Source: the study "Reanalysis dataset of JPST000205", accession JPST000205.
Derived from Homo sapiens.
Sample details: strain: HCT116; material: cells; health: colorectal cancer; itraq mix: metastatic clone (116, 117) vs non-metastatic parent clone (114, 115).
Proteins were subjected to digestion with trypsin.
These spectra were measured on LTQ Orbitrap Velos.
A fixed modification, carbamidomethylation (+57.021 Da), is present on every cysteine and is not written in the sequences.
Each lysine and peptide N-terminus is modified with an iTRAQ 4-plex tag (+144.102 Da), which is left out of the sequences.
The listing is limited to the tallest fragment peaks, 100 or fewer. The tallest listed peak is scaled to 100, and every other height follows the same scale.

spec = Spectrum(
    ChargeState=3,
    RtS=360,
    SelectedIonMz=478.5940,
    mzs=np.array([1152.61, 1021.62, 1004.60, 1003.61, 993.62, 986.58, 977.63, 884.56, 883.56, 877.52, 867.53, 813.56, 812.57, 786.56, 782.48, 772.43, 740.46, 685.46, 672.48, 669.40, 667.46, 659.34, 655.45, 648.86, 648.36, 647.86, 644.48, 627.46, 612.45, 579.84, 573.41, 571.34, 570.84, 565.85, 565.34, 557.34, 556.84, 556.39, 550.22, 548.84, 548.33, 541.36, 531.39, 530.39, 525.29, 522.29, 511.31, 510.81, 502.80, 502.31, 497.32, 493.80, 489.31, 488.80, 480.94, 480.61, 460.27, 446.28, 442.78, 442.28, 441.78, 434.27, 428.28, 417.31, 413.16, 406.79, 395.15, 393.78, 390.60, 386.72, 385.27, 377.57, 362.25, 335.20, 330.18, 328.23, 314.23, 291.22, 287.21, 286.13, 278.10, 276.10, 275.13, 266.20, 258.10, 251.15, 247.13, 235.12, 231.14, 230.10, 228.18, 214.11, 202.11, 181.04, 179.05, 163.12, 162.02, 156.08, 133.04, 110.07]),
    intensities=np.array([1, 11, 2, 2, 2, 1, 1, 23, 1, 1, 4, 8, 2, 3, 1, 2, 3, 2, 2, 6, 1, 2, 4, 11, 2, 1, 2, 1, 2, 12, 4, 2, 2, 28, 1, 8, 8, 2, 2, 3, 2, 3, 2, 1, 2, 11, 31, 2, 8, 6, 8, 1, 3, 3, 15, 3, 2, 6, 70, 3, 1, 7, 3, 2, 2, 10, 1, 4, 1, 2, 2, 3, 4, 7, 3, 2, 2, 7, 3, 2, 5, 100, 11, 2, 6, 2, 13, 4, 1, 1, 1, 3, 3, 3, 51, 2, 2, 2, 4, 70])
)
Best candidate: KRVPDHHPC
P(correct): 0.99
Close rivals: none
Mods: only the fixed ones
Intensity explained: 64%
Bond coverage: 8 of 8
Order not shown by the fragments: none
Fragment matches: [(276.10, "y2"), (442.78, "b5^2"), (110.07, "imm H"), (179.05, "y1"), (511.31, "b6^2"), (884.56, "b5"), (247.13, "internal HH-28"), (579.84, "b7^2"), (275.13, "internal HH"), (1021.62, "b6"), (502.80, "b6-17^2"), (434.27, "b5-17^2"), (502.31, "b6-18^2"), (235.12, "internal HP"), (573.41, "b2"), (655.45, "b3-17"), (133.04, "imm C(cam)"), (867.53, "b5-17"), (287.21, "b2^2"), (550.22, "y4"), (571.34, "b7-18^2 M+1"), (385.27, "b4^2"), (672.48, "b3"), (570.84, "b7-18^2"), (1004.60, "b6-17"), (413.16, "y3"), (417.31, "b1"), (993.62, "a6"), (328.23, "b3-17^2"), (1003.61, "b6-18"), (556.39, "b2-17"), (644.48, "a3"), (395.15, "y3-18")]